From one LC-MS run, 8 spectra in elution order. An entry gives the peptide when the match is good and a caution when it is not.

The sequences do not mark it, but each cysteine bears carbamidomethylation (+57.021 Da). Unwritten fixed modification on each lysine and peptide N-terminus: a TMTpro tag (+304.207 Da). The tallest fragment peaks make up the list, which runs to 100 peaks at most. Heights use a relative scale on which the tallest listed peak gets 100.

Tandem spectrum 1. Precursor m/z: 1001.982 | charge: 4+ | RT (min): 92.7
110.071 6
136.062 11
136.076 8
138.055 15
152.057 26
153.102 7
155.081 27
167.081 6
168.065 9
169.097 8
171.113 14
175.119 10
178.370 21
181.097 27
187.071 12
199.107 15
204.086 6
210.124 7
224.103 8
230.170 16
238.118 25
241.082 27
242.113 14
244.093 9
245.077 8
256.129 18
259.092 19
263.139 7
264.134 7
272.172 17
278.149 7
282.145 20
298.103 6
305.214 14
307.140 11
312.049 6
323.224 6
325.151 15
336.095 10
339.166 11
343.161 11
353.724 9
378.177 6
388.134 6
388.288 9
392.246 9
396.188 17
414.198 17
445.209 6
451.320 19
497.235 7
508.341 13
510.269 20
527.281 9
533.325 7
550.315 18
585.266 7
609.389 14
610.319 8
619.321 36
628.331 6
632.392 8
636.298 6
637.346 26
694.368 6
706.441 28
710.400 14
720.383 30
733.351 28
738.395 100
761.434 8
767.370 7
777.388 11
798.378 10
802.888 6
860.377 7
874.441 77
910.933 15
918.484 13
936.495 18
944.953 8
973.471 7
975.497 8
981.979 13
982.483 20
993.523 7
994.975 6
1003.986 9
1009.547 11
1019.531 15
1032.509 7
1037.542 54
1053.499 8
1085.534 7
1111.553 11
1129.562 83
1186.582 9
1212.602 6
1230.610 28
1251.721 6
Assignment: SGTSTPTTPGSTAIT(ph)PGTPPSYSSRTPGTPGTPSYPR via the M+1 peak (0.20) / SGTSTPTTPGS(ph)TAITPGTPPSYSSRTPGTPGTPSYPR via the M+1 peak (0.15) / SGTSTPTTPGSTAITPGT(ph)PPSYSSRTPGTPGTPSYPR via the M+1 peak (0.15) / SGTSTPTTPGST(ph)AITPGTPPSYSSRTPGTPGTPSYPR via the M+1 peak (0.05) / none of these (0.45)
The doubt is over which residue is modified.
Neutral mass: 4003.899 Da (M+1 peak)
Identified fragments (best match): 136.076 = imm. Y, 175.119 = y1, 224.103 = internal PGS-H2O, 238.118 = internal TPG-H2O, 242.113 = internal PGS, 256.129 = internal TPG, 264.134 = internal PPS-H2O, 272.172 = y2, 282.145 = internal PPS, 305.214 = intact tag, 336.095 = internal T(ph)PG, 343.161 = internal TPGS, 392.246 = b1, 414.198 = internal PGSTA, 445.209 = internal PPSY, 527.281 = internal PGSTAI, 550.315 = b3, 619.321 = y5, 637.346 = b4, 710.400 = a5, 720.383 = b5-H2O, 738.395 = b5, 777.388 = y7, 874.441 = y8, 918.484 = b7-H2O, 936.495 = b7, 975.497 = y9, 1009.547 = a8, 1019.531 = b8-H2O, 1032.509 = y10, 1037.542 = b8, 1111.553 = y11-H2O, 1129.562 = y11, 1212.602 = y12-H2O, 1230.610 = y12

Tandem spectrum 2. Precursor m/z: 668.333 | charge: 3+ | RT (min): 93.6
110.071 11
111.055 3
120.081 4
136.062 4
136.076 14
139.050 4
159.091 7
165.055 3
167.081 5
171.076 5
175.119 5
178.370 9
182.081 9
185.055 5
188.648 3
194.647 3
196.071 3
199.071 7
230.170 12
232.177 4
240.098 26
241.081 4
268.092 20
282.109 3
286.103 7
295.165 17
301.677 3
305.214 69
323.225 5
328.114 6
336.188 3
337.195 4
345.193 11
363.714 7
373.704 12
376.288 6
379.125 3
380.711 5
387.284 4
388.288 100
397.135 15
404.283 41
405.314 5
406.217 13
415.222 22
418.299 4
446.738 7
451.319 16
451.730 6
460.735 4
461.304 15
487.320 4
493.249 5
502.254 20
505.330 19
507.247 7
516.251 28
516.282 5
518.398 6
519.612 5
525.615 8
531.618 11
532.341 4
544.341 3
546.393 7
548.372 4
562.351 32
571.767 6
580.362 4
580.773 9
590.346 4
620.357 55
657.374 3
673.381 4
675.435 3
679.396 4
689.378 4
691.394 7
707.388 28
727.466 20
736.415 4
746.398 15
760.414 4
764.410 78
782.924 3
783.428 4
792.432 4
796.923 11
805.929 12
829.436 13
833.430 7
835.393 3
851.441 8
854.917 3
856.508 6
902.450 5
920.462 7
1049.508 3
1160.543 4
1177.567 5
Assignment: VTDSGSS(ph)EEKLY (0.95)
Monoisotopic mass: 2001.9793 Da | Intensity explained: 41% | Bond coverage: 10 of 11 | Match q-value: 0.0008 | Neutral mass: 2001.977 Da | Order not shown by the fragments: S7-E8
Identified fragments: 136.076 = imm. Y, 182.081 = y1, 295.165 = y2, 305.214 = intact tag, 376.288 = a1, 404.283 = b1, 487.320 = b2-H2O, 505.330 = b2, 620.357 = b3, 673.381 = internal EEK-H2O, 675.435 = internal EKL, 679.396 = a4, 689.378 = b4-H2O, 691.394 = internal EEK, 707.388 = b4, 727.466 = y3, 736.415 = a5, 746.398 = b5-H2O, 764.410 = b5, 805.929 = b10-H3PO4^2, 833.430 = b6-H2O, 851.441 = b6, 854.917 = b10^2, 856.508 = y4, 902.450 = b11-H2O^2, 920.462 = b7-H3PO4, 1049.508 = b8-H3PO4

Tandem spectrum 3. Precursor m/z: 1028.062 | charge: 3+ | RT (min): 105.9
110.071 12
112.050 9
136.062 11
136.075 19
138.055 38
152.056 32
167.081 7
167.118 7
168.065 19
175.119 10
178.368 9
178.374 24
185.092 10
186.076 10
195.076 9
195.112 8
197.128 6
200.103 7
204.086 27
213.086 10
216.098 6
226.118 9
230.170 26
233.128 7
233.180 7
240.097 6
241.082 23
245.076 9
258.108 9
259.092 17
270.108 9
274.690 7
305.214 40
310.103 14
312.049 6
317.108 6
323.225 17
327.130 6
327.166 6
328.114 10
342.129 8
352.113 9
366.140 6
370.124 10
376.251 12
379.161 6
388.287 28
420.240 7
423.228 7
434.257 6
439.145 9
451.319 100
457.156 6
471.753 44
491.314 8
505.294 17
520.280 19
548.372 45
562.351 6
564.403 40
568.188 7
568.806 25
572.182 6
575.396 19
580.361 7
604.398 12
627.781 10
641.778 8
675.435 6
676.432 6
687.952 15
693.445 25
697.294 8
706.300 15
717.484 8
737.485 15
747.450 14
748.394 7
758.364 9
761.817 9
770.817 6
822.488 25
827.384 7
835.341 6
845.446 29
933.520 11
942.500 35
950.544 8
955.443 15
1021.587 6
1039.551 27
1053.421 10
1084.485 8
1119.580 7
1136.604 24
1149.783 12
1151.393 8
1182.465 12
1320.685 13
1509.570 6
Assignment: AES(ph)S(ph)DS(ph)GAES(ph)EEEEAQEELK (0.80) / none of these (0.20)
Neutral mass: 3081.164 Da
Identified fragments: 305.214 = intact tag, 376.251 = b1, 451.319 = y1, 505.294 = b2, 564.403 = y2, 675.435 = y3-H2O, 693.445 = y3, 822.488 = y4, 933.520 = y5-NH3, 950.544 = y5, 1021.587 = y6, 1151.393 = b8-H3PO4

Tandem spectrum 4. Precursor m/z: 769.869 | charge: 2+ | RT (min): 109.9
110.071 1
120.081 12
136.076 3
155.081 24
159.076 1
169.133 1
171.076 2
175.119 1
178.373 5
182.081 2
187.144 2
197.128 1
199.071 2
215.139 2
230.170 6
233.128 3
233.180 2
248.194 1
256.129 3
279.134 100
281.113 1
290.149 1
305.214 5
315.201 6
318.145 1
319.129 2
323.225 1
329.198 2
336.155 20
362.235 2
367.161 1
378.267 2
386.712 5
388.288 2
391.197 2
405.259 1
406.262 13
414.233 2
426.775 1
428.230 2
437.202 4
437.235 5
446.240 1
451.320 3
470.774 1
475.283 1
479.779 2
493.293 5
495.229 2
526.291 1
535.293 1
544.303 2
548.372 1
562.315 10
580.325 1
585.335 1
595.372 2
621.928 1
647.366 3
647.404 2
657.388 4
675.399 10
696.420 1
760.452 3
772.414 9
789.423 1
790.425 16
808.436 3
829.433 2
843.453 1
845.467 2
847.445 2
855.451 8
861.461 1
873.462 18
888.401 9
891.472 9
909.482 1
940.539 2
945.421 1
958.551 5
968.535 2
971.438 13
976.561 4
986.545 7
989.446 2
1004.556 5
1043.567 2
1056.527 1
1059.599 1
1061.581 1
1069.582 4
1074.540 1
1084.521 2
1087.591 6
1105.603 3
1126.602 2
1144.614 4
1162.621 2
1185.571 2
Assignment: TSS(ph)LDTITGPY (0.95)
Monoisotopic mass: 1537.7238 Da | Intensity explained: 58% | Bond coverage: 8 of 10 | Neutral mass: 1537.723 Da | Order not shown by the fragments: S3-D5
Identified fragments: 136.076 = imm. Y, 155.081 = internal GP, 159.076 = internal TG, 182.081 = y1, 187.144 = internal TI-CO, 197.128 = internal TI-H2O, 215.139 = internal TI, 256.129 = internal TGP, 279.134 = y2, 305.214 = intact tag, 318.145 = y3-H2O, 336.155 = y3, 378.267 = a1, 406.262 = b1, 437.202 = y4, 475.283 = b2-H2O, 493.293 = b2, 562.315 = b3-H3PO4, 675.399 = b4-H3PO4, 790.425 = b5-H3PO4, 888.401 = b5, 891.472 = b6-H3PO4, 971.438 = b6-H2O, 989.446 = b6, 1004.556 = b7-H3PO4, 1084.521 = b7-H2O, 1105.603 = b8-H3PO4, 1162.621 = b9-H3PO4, 1185.571 = b8-H2O

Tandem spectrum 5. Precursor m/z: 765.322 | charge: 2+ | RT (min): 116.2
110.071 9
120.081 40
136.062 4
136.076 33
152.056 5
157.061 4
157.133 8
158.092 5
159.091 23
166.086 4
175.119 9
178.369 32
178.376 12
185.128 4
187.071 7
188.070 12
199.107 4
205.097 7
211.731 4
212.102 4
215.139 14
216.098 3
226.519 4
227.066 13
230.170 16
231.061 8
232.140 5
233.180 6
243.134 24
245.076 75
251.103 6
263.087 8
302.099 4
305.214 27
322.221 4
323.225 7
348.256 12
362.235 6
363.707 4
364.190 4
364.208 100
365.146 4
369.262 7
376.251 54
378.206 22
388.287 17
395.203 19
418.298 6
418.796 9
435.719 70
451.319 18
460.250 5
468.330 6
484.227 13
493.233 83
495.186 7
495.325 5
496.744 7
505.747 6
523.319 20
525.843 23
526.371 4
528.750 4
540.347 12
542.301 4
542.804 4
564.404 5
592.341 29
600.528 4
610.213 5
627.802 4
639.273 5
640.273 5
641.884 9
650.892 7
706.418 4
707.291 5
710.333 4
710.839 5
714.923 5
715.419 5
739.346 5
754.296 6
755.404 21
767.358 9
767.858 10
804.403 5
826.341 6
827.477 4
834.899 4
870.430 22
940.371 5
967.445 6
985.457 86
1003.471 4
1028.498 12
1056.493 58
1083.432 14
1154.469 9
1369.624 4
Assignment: AFS(ph)YDDALED (0.99)
Monoisotopic mass: 1528.6295 Da | Intensity explained: 37% | Bond coverage: 5 of 9 | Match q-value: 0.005 | Neutral mass: 1528.629 Da | Order not shown by the fragments: S3-D6, E9-D10
Identified fragments: 120.081 = imm. F, 136.076 = imm. Y, 245.076 = y2-H2O, 263.087 = y2, 302.099 = internal DDA, 305.214 = intact tag, 348.256 = a1, 376.251 = b1, 495.325 = a2, 523.319 = b2, 592.341 = b3-H3PO4, 755.404 = b4-H3PO4, 870.430 = b5-H3PO4, 985.457 = b6-H3PO4, 1056.493 = b7-H3PO4, 1083.432 = b6, 1154.469 = b7

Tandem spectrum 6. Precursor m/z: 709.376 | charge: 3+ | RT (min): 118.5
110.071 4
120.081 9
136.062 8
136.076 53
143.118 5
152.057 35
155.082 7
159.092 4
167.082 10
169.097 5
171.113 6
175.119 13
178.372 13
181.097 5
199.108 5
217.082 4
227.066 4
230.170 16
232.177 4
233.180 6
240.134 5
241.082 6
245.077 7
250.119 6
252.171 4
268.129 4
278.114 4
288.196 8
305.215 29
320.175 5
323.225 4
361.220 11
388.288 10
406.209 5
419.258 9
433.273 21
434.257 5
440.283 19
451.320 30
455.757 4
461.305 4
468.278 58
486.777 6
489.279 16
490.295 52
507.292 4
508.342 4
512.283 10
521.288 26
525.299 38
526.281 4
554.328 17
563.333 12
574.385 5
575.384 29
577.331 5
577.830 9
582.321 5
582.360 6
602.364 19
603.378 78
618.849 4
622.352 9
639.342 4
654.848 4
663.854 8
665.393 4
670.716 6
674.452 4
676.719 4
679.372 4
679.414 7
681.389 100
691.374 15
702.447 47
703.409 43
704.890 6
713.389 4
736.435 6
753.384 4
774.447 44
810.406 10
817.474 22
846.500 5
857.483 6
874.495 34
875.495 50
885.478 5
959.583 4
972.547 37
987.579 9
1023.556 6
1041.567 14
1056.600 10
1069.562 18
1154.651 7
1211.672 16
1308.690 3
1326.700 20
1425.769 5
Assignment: QGIVN(deam)GIS(ph)PTATLQSVR (0.90)
Monoisotopic mass: 2125.1105 Da | Intensity explained: 51% | Bond coverage: 15 of 16 | Neutral mass: 2125.106 Da | Order not shown by the fragments: S15-V16
Identified fragments: 143.118 = internal GI-CO, 171.113 = internal GI, 175.119 = y1, 181.097 = internal PT-H2O, 199.108 = internal PT, 305.215 = intact tag, 361.220 = y3, 433.273 = b1, 486.777 = y9^2, 489.279 = y4, 490.295 = b2, 521.288 = y10-H3PO4^2, 575.384 = a3, 577.830 = y11-H3PO4^2, 602.364 = y5, 603.378 = b3, 663.854 = y13-H3PO4^2, 674.452 = a4, 676.719 = precursor-H3PO4^3, 702.447 = b4, 703.409 = y6, 713.389 = y14-H3PO4^2, 774.447 = y7, 810.406 = y15-NH3^2, 817.474 = b5, 846.500 = a6, 874.495 = b6, 875.495 = y8, 959.583 = a7, 972.547 = y9, 987.579 = b7, 1041.567 = y10-H3PO4, 1056.600 = b8-H3PO4, 1154.651 = y11-H3PO4, 1211.672 = y12-H3PO4, 1326.700 = y13-H3PO4, 1425.769 = y14-H3PO4

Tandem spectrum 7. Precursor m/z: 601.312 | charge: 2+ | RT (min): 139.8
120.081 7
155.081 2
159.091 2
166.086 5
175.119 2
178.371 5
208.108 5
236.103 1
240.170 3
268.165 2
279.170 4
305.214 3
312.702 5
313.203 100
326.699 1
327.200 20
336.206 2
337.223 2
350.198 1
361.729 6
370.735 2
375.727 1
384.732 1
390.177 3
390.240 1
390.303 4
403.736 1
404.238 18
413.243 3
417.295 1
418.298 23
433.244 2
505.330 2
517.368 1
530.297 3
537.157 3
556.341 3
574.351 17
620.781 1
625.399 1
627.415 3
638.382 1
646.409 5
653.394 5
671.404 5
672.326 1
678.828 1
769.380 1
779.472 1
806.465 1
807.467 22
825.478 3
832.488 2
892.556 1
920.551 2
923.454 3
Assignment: LSS(ph)PPGLF (0.98)
Monoisotopic mass: 1200.6116 Da | Intensity explained: 26% | Bond coverage: 6 of 7 | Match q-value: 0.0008 | Neutral mass: 1200.609 Da | Order not shown by the fragments: P5-G6
Identified fragments: 120.081 = imm. F, 166.086 = y1, 268.165 = internal PGL, 279.170 = y2, 305.214 = intact tag, 390.303 = a1, 418.298 = b1, 433.244 = y4, 505.330 = b2, 530.297 = y5, 574.351 = b3-H3PO4, 671.404 = b4-H3PO4, 672.326 = b3, 769.380 = b4, 825.478 = b6-H3PO4, 923.454 = b6

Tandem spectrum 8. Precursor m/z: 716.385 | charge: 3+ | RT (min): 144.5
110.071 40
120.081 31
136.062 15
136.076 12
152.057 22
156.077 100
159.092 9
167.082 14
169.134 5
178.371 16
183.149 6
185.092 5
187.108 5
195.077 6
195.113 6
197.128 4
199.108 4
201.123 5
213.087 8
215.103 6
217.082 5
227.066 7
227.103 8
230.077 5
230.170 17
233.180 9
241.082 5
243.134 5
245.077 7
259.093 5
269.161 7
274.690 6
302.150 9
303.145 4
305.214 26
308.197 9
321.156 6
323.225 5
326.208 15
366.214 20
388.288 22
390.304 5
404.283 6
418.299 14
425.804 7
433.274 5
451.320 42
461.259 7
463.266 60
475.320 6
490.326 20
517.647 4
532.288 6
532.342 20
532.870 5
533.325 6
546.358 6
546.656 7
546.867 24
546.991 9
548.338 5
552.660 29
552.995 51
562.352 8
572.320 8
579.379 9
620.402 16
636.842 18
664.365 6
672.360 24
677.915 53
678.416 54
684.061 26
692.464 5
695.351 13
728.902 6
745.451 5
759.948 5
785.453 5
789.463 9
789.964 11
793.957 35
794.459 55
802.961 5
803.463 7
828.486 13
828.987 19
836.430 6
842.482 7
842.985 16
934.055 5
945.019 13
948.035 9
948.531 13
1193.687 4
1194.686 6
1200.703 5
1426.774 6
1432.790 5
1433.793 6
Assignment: LKELFDYS(ph)PPLH (0.99)
Monoisotopic mass: 2146.1361 Da | Intensity explained: 44% | Bond coverage: 10 of 11 | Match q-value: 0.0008 | Neutral mass: 2146.133 Da | Order not shown by the fragments: Y7-S8
Identified fragments: 110.071 = imm. H, 120.081 = imm. F, 136.076 = imm. Y, 156.077 = y1, 269.161 = y2, 305.214 = intact tag, 308.197 = internal PPL, 366.214 = y3, 390.304 = a1, 418.299 = b1, 425.804 = b2^2, 463.266 = y4, 490.326 = b3^2, 532.288 = y5-H3PO4, 546.867 = b4^2, 620.402 = b5^2, 677.915 = b6^2, 678.416 = b6^2 isotope, 695.351 = y6-H3PO4, 793.957 = b8-H3PO4^2, 794.459 = b8-H3PO4^2 isotope, 842.482 = b9-H3PO4^2

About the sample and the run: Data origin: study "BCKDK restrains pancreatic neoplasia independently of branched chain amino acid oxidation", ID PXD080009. The sample was taken from Mus musculus. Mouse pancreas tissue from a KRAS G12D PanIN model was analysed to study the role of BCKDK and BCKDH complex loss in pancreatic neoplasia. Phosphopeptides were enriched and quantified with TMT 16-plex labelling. The sample: material: pancreas tissue; extract: phosphopeptide enrichment (Fe-NTA). Peptides were generated by digestion with trypsin. Note that the data were acquired on Orbitrap Fusion Lumos with HCD fragmentation.